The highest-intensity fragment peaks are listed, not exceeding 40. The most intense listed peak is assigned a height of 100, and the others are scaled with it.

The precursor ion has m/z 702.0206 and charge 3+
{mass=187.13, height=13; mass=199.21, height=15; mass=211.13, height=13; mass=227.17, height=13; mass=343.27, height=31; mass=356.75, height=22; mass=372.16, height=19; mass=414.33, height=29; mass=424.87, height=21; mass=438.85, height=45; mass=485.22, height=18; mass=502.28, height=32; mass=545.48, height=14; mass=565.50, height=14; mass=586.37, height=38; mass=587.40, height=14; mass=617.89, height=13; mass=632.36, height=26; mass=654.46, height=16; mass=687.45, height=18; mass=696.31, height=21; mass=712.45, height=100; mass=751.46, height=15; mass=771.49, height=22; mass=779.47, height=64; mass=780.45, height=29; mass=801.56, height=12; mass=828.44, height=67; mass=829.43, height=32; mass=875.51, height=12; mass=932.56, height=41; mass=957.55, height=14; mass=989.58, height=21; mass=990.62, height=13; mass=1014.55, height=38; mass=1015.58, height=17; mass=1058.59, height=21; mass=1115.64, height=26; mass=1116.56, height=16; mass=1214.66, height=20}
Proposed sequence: AYHLFFPLTGEGGQGDAPVK (prob. 99%)
Mods: none
Chemical formula: C98H142N24O28
Monoisotopic mass: 2103.0425 Da
Precursor mass error: -1.2 ppm
Explained intensity: 61%
Backbone bonds with an ion: 13 of 19
Precursor neutral mass: 2103.040 Da
Annotation: 343.27 y3; 414.33 y4; 586.37 y6; 771.49 y8; 828.44 y9; 957.55 y10; 1014.55 y11; 1115.64 y12; 372.16 b3; 485.22 b4; 632.36 b5; 779.47 b6; 438.85 b7²⁺; 989.58 b8; 654.46 y14-H2O²⁺; 801.56 y16-H2O²⁺; 565.50 b10-H2O²⁺; 587.40 y6+i; 780.45 b6+i; 829.43 y9+i; 990.62 b8+i; 1015.58 y11+i; 1116.56 y12+i

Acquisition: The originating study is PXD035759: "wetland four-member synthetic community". The sample: organism: Ruminiclostridium cellulolyticum + Desulfovibrio vulgaris + Methanospirillum hungatei + Methanosaeta concilii; strain: H10 + Hildenborough + JF-1 + GP6; material: cells (quad-culture cell pellet); medium: modified VM medium with 10 g/L cellulose. Proteolytic enzyme: trypsin. MS2 spectra: HCD, acquired on LTQ Orbitrap Elite. Expect fragment mass errors of up to 0.5 m/z.